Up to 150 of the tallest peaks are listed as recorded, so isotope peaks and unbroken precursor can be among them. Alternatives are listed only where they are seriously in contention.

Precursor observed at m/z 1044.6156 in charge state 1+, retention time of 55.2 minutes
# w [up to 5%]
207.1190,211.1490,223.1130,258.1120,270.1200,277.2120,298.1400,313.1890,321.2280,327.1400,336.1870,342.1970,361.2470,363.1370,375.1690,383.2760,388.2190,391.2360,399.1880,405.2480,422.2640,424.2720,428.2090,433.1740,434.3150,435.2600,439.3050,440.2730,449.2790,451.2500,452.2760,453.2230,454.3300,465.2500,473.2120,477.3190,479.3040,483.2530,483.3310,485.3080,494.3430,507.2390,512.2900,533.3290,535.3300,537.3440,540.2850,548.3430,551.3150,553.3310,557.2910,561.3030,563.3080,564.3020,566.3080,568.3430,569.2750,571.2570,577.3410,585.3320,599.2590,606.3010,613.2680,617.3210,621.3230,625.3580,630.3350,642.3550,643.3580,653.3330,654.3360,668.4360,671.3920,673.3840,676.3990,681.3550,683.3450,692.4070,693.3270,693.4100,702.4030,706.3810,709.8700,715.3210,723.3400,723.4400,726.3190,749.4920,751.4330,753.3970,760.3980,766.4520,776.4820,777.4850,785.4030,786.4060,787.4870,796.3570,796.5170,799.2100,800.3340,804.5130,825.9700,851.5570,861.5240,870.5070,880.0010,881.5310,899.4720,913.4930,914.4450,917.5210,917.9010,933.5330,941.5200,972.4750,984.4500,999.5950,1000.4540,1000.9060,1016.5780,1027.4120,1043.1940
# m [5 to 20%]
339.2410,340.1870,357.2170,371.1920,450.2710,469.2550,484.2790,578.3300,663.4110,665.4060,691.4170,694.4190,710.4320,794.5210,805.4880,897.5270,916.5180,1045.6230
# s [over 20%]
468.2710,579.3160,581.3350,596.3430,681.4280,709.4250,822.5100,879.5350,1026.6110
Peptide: KPIEQLLGF
Reliability: confident, 99%
Mods: none | Molecular formula: C50H81N11O13 | Source protein: Anaphase-promoting complex subunit 16 (ANAPC16, Q96DE5) | Residues: 97-105 | Observed mass: 1043.608 Da
Identified fragments: 211.1490 is internal PI, 258.1120 is internal EQ, 339.2410 is b3, 340.1870 is internal PIE, 371.1920 is internal IEQ, 449.2790 is y4, 450.2710 is b4-H2O, 484.2790 is internal IEQL, 568.3430 is a5, 577.3410 is y5, 578.3300 is b5-H2O, 579.3160 is b5-NH3, 581.3350 is internal PIEQL, 596.3430 is b5, 681.4280 is a6, 691.4170 is b6-H2O, 692.4070 is b6-NH3, 693.4100 is b6-NH3+i, 694.4190 is internal PIEQLL, 706.3810 is y6, 709.4250 is b6, 710.4320 is b6+i, 794.5210 is a7, 805.4880 is b7-NH3, 822.5100 is b7, 861.5240 is b8-H2O, 879.5350 is b8, 916.5180 is y8, 917.5210 is y8+i, 1026.6110 is p-H2O

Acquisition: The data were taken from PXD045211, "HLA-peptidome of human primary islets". The sample was sourced from Homo sapiens. Recorded for this sample: material: pancreatic islets; clinical group: non-diabetic donor; treatment: none (untreated); extract: HLA class I-bound peptides (W6/32 immunoprecipitation). No digest: the peptides were measured without adding a protease. Data acquired on timsTOF SCP.